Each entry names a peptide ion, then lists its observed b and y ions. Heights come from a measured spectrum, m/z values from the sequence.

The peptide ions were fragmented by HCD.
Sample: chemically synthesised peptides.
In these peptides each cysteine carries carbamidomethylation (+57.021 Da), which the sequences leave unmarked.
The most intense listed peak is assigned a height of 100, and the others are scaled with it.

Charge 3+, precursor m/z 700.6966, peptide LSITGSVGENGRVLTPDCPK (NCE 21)
```
147.113,2 (y1)
201.123,19 (b2)
244.166,2 (y2)
314.207,5 (b3)
404.196,5 (y3)
415.255,17 (b4)
472.277,2 (b5)
559.309,1 (b6)
571.803,2 (y10 2+)
586.307,2 (b12 2+)
616.276,4 (y5)
628.824,3 (y11 2+)
635.841,3 (b13 2+)
658.377,3 (b7)
693.346,6 (y12 2+)
717.324,5 (y6)
721.856,45 (y13 2+)
742.907,2 (b15 2+)
771.391,15 (y14 2+)
814.907,24 (y15 2+)
830.408,3 (y7)
843.417,78 (y16 2+)
893.941,100 (y17 2+)
929.476,8 (y8)
950.483,27 (y18 2+)
958.484,1 (b10)
993.999,19 (y19 2+)
```

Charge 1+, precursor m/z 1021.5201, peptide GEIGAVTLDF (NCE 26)
```
166.086,1 (y1)
187.071,2 (b2)
281.113,13 (y2)
300.155,11 (b3)
357.177,8 (b4)
394.197,7 (y3)
428.214,60 (b5)
527.282,100 (b6)
594.313,17 (y5)
628.330,79 (b7)
665.350,4 (y6)
722.372,9 (y7)
741.414,61 (b8)
835.456,16 (y8)
856.441,37 (b9)
```

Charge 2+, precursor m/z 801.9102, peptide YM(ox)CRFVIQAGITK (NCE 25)
```
147.113,27 (y1)
248.160,100 (y2)
361.245,6 (y3)
418.266,33 (y4)
489.303,30 (y5)
557.762,8 (b8 2+)
593.281,9 (b9 2+)
617.362,18 (y6)
621.792,45 (b10 2+)
678.334,7 (b11 2+)
728.857,26 (b12 2+)
730.446,18 (y7)
873.375,10 (b6)
986.459,30 (b7)
1114.517,21 (b8)
1185.554,7 (b9)
1242.576,25 (b10)
1355.660,38 (b11)
1456.708,6 (b12)
```

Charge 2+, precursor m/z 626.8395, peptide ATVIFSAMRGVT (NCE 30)
```
120.066,7 (y1)
173.092,11 (b2)
219.134,1 (y2)
272.160,21 (b3)
361.187,1 (y7 2+)
385.245,14 (b4)
432.257,5 (y4)
434.721,2 (y8 2+)
489.265,1 (b9 2+)
491.263,1 (y9 2+)
517.776,1 (b10 2+)
532.313,2 (b5)
563.297,11 (y5)
619.345,1 (b6)
634.334,17 (y6)
721.366,61 (y7)
821.423,1 (b8)
868.435,100 (y8)
977.524,3 (b9)
981.519,38 (y9)
1034.545,8 (b10)
1080.587,8 (y10)
1133.614,3 (b11)
```

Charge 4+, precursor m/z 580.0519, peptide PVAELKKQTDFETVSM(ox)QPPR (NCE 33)
```
175.119,23 (y1)
185.116,12 (y3 2+)
197.128,30 (b2)
268.166,15 (b3)
272.172,17 (y2)
322.663,7 (y5 2+)
366.179,17 (y6 2+)
369.224,100 (y3)
397.208,17 (b4)
415.713,2 (y7 2+)
419.899,1 (b11 3+)
447.774,2 (b8 2+)
462.914,5 (b12 3+)
496.596,9 (b13 3+)
497.283,54 (y4)
498.298,15 (b9 2+)
510.292,10 (b5)
555.811,5 (b10 2+)
558.630,3 (b15 3+)
607.641,1 (b16 3+)
629.346,11 (b11 2+)
644.318,25 (y5)
650.328,4 (b17 3+)
693.867,18 (b12 2+)
731.350,64 (y6)
744.391,34 (b13 2+)
793.925,9 (b14 2+)
830.419,7 (y7)
837.441,5 (b15 2+)
931.467,4 (y8)
```

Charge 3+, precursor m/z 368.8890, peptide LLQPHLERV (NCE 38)
```
118.086,2 (y1)
227.175,3 (b2)
274.187,28 (y2)
327.190,66 (y5 2+)
375.716,13 (y6 2+)
403.230,35 (y3)
516.314,100 (y4)
653.373,75 (y5)
750.426,83 (y6)
878.484,1 (y7)
```